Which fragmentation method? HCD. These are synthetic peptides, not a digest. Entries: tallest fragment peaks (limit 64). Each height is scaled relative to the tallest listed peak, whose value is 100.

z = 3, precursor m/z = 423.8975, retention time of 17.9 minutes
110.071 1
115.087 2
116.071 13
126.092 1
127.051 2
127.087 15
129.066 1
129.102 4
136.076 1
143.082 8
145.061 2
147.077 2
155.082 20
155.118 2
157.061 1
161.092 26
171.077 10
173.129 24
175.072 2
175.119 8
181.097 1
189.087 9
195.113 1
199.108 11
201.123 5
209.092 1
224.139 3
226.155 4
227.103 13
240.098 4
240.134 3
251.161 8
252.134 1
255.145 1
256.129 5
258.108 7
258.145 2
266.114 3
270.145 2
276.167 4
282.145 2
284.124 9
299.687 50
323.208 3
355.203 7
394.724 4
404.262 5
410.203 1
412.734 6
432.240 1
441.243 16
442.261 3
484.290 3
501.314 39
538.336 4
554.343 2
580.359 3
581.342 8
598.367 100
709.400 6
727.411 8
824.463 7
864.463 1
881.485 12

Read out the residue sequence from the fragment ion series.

Precursor neutral mass is 1268.671 Da (m/z 423.8975, charge state 3+).

With water plus a proton (19.018) as the starting point, the y ladder from the C-terminus reads:
y1 175.119: +156.101 = R
y2 276.167: +101.048 = T
y3 404.262: +128.095 = K
y4 501.314: +97.052 = P
y5 598.367: +97.053 = P
y6 727.411: +129.044 = E
y7 824.463: +97.052 = P
y8 881.485: +57.022 = G
The last y ion falls 388.19 short of MH+, which corresponds to an unassigned stretch

These singly charged ions give only part of the sequence: <gap 388.19>GPEPPKTR.

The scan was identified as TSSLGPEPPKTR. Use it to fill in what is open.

388.19: TSSL, 388.196 by calculation
Calculated mass 1268.672 Da; observed 1268.671 Da.

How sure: 0.99
Fragment annotation: y1 at 175.119 | y2 at 276.167 | y3 at 404.262 | y4 at 501.314 | y4^2 at 251.161 | y5 at 598.367 | y5^2 at 299.687 | y6 at 727.411 | y7 at 824.463 | y7^2 at 412.734 | y8 at 881.485 | y8^2 at 441.243 | b2 at 189.087 | y4-NH3 at 484.290 | y5-H2O at 580.359 | y5-NH3 at 581.342 | y6-H2O at 709.400 | y6-H2O^2 at 355.203 | y8-NH3 at 864.463 | y8-H2O^2 at 432.240 | b2-H2O at 171.077 | b3-H2O at 258.108 | a2 at 161.092 | GP-CO internal at 127.087 | SS-CO internal at 147.077 | GP internal at 155.082 | SS-H2O internal at 157.061 | SL-CO internal at 173.129 | SS internal at 175.072 | PP internal at 195.113 | PE-CO internal at 199.108 | SL internal at 201.123 | PE-H2O internal at 209.092 | PK internal at 226.155 | PE internal at 227.103 | SLG-H2O internal at 240.134 | SLG internal at 258.145 | GPE-H2O internal at 266.114 | GPE internal at 284.124 | PPK internal at 323.208